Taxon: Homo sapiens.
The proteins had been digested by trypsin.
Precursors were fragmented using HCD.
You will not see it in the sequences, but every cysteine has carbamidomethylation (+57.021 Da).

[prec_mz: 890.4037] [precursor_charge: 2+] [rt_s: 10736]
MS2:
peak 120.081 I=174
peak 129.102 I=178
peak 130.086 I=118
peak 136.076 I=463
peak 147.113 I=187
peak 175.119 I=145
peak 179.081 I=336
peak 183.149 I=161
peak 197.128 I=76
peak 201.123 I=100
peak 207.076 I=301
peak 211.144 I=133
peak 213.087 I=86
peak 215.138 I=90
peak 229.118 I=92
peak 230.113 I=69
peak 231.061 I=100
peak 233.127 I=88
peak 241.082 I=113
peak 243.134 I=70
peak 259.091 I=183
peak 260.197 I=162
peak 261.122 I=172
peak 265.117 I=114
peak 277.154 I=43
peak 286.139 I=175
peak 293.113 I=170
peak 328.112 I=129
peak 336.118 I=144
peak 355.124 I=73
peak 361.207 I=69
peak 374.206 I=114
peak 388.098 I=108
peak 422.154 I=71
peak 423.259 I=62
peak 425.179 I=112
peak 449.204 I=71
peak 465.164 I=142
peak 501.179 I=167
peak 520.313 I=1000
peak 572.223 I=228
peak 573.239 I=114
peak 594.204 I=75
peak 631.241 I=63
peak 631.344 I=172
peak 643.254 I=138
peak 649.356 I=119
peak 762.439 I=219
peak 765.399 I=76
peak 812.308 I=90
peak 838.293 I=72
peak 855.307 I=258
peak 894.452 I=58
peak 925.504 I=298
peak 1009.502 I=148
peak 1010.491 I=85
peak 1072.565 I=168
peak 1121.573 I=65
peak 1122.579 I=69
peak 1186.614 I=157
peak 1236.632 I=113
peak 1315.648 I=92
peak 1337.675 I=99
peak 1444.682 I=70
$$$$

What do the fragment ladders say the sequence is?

Precursor m/z = 890.4037, charge = 2+, neutral mass = 1778.793 Da.

y ions: C-terminus first, starting mass water plus a proton (19.018):
y1 147.113: +128.095 = K
y2 260.197: +113.084 = L/I
y3 423.259: +163.062 = Y
y4 520.313: +97.054 = P
y5 649.356: +129.043 = E
y6 762.439: +113.083 = L/I
y7 925.504: +163.065 = Y
y8 1072.565: +147.061 = F
y9 1186.614: +114.049 = N
y10 1315.648: +129.034 = E
y11 1444.682: +129.034 = E
Remainder from the last y ion to MH+: 335.12 = residues left unassigned

b ladder, read from the N-terminal end, beginning with a proton (1.007):
b1 207.076: +206.069 = Y with the terminal +43.01
b2 336.118: +129.042 = E
b3 465.164: +129.046 = E
b4 594.204: +129.040 = E
b6 855.307: +261.103 = a gap that may be F + N (this step gives no order)

The match is the peptide [Carbamyl]-YEEENFYLEPYLK. Its calculated mass is 1778.804 Da. Telling L from I takes more than these masses.

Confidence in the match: confident
Labelled peaks: 147.113: y1 +K; 260.197: y2 +L; 423.259: y3 +Y; 520.313: y4 +P; 649.356: y5 +E; 762.439: y6 +L; 925.504: y7 +Y; 1072.565: y8 +F; 1186.614: y9 +N; 1315.648: y10 +E; 1444.682: y11 +E; 207.076: b1 +[Carbamyl]-Y; 336.118: b2 +E; 465.164: b3 +E; 594.204: b4 +E; 855.307: b6 +NF; 129.102: y1-H2O; 130.086: y1-NH3; 631.344: y5-H2O; 838.293: b6-NH3; 179.081: a1; 215.138: internal LE-CO; 233.127: internal PY-CO; 241.082: internal EE-H2O; 243.134: internal LE; 259.091: internal EE; 261.122: internal PY; 277.154: internal YL; 374.206: internal PYL; 425.179: internal NFY; 120.081: immonium F; 136.076: immonium Y